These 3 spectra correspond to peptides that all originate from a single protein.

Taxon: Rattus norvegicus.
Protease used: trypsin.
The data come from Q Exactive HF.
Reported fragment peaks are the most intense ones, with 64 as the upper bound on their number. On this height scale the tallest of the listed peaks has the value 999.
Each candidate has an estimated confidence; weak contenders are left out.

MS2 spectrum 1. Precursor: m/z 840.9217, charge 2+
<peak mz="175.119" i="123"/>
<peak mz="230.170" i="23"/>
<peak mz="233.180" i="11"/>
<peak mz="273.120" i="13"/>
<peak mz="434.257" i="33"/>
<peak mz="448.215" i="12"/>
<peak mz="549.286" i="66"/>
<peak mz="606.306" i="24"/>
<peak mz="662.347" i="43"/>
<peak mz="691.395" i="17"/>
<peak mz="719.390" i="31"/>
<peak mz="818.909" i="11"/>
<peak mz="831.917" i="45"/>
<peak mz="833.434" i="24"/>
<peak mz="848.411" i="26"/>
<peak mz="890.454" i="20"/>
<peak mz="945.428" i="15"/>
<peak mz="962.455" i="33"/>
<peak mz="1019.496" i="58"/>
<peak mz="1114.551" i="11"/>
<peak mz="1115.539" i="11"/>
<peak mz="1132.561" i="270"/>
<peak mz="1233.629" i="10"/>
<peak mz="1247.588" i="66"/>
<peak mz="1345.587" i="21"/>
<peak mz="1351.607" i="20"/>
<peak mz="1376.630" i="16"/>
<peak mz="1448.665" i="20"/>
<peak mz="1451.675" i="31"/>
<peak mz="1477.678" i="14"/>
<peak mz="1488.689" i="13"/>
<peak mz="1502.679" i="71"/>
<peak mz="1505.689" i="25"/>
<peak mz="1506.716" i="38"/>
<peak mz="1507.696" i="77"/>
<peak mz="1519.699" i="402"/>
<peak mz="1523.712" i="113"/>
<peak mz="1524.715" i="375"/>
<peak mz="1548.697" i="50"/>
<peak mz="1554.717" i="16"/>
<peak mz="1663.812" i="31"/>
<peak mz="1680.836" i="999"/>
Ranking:
1. [+304.2071]-EN[+0.9840]GINGELTSADR: firm
Explained peaks: 175.119 = y1 | 273.120 = y2-NH3 | 434.257 = b1 | 448.215 = y4 | 549.286 = b2 | 606.306 = b3 | 662.347 = y6 | 691.395 = a4 | 719.390 = b4 | 831.917 = p-H2O++ | 833.434 = b5 | 848.411 = y8 | 890.454 = b6 | 945.428 = y9-NH3 | 962.455 = y9 | 1019.496 = b7 | 1233.629 = b9 | 1247.588 = y12 | 1506.716 = b12 | 1680.836 = p

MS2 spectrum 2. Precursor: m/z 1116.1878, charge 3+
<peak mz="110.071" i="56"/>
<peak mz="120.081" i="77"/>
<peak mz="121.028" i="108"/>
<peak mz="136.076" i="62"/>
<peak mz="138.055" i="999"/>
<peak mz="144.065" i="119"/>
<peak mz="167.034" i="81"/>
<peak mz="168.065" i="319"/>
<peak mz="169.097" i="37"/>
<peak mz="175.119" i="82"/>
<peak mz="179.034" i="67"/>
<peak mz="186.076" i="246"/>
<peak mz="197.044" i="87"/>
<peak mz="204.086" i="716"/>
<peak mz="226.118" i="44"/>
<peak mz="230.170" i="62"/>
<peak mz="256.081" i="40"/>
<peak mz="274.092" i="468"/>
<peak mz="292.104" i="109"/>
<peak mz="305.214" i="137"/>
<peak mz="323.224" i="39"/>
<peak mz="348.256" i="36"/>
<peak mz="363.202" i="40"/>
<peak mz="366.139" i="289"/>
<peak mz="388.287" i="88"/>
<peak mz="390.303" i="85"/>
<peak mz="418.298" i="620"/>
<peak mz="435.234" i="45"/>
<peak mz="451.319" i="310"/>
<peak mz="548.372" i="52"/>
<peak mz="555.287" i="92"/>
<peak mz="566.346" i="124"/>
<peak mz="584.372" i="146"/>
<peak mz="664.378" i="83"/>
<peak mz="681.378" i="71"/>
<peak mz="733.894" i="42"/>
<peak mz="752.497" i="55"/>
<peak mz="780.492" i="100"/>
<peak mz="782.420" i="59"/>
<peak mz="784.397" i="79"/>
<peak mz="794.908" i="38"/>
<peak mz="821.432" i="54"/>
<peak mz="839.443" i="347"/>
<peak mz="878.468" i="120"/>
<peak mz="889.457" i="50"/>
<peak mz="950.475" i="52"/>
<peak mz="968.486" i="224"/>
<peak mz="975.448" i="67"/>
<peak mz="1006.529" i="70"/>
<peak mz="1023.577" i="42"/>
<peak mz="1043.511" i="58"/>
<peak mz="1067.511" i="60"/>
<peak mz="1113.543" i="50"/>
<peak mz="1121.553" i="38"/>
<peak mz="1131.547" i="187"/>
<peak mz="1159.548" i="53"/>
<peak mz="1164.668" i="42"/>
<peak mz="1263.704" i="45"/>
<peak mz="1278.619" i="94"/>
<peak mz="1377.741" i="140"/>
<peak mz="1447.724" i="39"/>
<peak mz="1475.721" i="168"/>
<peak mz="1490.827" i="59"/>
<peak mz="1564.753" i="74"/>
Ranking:
1. [+304.2071]-LPS[+79.9663]PVQDSENLSGESGSFYEGTDDK[+304.2071]: firm
Explained peaks: 120.081 = F immonium | 136.076 = Y immonium | 305.214 = intact tag | 390.303 = a1 | 418.298 = b1 | 451.319 = y1 | 566.346 = y2 | 584.372 = b3-H3PO4 | 681.378 = y3 | 780.492 = b5-H3PO4 | 782.420 = y4 | 821.432 = y5-H2O | 839.443 = y5 | 878.468 = b5 | 950.475 = y6-H2O | 968.486 = y6 | 1006.529 = b6 | 1023.577 = b7-H3PO4 | 1113.543 = y7-H2O | 1121.553 = b7 | 1131.547 = y7 | 1278.619 = y8 | 1564.753 = b11

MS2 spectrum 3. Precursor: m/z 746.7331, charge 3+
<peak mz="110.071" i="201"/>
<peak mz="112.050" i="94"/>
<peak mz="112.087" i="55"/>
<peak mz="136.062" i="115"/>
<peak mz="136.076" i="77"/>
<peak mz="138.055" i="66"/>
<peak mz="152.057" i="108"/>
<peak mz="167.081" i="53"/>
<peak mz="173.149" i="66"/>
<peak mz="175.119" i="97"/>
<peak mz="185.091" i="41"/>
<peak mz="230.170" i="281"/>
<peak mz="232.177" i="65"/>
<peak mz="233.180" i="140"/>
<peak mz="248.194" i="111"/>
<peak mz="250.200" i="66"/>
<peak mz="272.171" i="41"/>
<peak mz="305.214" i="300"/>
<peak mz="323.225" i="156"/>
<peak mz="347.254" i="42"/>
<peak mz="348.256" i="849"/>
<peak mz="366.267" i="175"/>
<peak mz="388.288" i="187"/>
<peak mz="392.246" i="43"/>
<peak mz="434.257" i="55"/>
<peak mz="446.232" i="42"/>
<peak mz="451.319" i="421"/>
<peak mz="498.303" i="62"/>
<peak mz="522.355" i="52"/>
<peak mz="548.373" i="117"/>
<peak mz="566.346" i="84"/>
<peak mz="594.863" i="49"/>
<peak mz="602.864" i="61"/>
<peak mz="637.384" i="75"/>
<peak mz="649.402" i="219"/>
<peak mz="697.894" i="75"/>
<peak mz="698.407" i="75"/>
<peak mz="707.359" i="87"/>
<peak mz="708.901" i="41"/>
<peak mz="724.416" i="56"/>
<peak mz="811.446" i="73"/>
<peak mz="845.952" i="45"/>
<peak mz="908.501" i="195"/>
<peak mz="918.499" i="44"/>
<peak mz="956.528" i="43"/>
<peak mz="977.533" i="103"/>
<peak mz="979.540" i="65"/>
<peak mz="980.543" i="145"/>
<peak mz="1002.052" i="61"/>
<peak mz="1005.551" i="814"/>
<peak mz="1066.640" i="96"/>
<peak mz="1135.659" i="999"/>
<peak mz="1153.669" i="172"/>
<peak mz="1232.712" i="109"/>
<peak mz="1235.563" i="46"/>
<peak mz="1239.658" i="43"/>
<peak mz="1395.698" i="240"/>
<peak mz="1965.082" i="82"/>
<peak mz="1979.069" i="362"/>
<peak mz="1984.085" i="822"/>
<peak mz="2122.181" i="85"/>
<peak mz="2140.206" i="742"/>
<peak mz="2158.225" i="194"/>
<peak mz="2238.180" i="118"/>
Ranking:
1. [+304.2071]-EK[+304.2071]EAS[+79.9663]PPSSADK[+304.2071]: firm
Explained peaks: 305.214 = intact tag | 434.257 = b1 | 451.319 = y1 | 498.303 = b3++ | 566.346 = y2 | 637.384 = y3 | 708.901 = b8-H3PO4++ | 724.416 = y4 | 811.446 = y5 | 908.501 = y6 | 1005.551 = y7 | 1066.640 = b4 | 1135.659 = b5-H3PO4 | 1232.712 = b6-H3PO4 | 2238.180 = p

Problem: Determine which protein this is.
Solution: Microtubule-associated protein 2 (Map2, P15146).